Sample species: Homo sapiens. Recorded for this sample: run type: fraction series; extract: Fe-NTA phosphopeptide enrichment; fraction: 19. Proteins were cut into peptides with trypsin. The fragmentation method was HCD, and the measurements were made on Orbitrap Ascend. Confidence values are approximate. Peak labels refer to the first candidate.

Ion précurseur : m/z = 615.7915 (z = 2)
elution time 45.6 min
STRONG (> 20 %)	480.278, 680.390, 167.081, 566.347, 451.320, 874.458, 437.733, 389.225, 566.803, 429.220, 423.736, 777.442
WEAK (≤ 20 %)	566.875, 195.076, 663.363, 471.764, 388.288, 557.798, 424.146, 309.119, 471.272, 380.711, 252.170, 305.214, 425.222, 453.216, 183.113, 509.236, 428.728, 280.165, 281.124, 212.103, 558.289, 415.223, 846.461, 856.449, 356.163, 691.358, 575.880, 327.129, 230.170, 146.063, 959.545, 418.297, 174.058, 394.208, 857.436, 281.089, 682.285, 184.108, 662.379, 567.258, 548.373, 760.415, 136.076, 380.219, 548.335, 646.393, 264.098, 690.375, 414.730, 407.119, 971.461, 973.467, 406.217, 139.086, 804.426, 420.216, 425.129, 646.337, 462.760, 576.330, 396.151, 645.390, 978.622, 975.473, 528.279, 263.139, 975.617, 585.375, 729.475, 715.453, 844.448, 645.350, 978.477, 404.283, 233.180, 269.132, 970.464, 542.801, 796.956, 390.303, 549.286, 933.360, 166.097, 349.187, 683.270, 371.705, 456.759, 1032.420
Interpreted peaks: [(146.063, "a1"), (174.058, "b1"), (184.108, "internal-PN-CO"), (212.103, "internal-PN"), (269.132, "b2-H2O"), (281.089, "internal-LS(ph)"), (305.214, "intact tag"), (327.129, "internal-PND"), (356.163, "b3-H3PO4"), (380.219, "y4-H2O^2"), (380.711, "y4-NH3^2"), (389.225, "y4^2"), (423.736, "y5-H3PO4^2"), (451.320, "y1"), (453.216, "b4-H3PO4"), (480.278, "y6-H3PO4^2"), (548.335, "y2-H2O"), (566.347, "y2"), (566.803, "prec-H3PO4^2"), (567.258, "b5-H3PO4"), (662.379, "y3-H2O"), (663.363, "y3-NH3"), (680.390, "y3"), (682.285, "b6-H3PO4"), (760.415, "y4-NH3"), (777.442, "y4"), (846.461, "y5-H3PO4"), (959.545, "y6-H3PO4")]
What it could be: {"(ac)-MLS(ph)PNDK(tmtpro)": "almost certain, 99%"}
Mods: acetylation on the N-terminus, phosphorylation on S3 and a TMTpro tag on K7
Formula: C43[13C]7H85N10[15N]2O19PS
Calculated mass: 1229.5688 Da
Precursor mass error: -0.3 ppm
Share of listed intensity explained: 51%
Organism: Homo sapiens
Observed mass: 1229.568 Da